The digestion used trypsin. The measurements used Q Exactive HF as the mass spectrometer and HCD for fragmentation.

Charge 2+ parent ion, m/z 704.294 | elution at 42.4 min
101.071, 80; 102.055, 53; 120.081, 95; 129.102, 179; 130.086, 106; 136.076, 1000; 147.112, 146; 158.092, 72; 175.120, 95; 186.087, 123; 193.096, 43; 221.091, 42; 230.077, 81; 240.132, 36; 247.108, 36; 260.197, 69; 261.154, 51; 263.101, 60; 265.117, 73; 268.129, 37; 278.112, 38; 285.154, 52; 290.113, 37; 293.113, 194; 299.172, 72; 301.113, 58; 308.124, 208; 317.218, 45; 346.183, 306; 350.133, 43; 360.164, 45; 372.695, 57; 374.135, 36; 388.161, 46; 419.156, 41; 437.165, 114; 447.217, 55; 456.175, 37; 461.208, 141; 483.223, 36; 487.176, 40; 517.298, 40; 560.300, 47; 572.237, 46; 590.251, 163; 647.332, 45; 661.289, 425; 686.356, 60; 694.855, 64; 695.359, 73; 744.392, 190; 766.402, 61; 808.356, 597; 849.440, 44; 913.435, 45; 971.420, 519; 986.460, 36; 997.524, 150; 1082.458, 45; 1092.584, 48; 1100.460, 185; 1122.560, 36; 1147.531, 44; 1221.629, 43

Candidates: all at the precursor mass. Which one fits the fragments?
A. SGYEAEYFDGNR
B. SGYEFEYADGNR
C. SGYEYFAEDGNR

(C)
Count the b and y ions that match: 7 for A, 7 for B and 10 for C.

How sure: 99%
Labelled peaks: 175.12 (y1); 346.18 (y3); 461.21 (y4); 590.25 (y5); 661.29 (y6); 808.36 (y7); 971.42 (y8); 1100.46 (y9); 308.12 (b3); 437.17 (b4); 158.09 (y1-17); 572.24 (y5-18); 1082.46 (y9-18); 290.11 (b3-18); 419.16 (b4-18); 193.10 (int(GY-28)); 221.09 (int(GY)); 265.12 (int(YE-28)); 293.11 (int(YE)); 350.13 (int(GYE)); 456.18 (int(YEY)); 102.06 (immonium E); 120.08 (immonium F); 136.08 (immonium Y)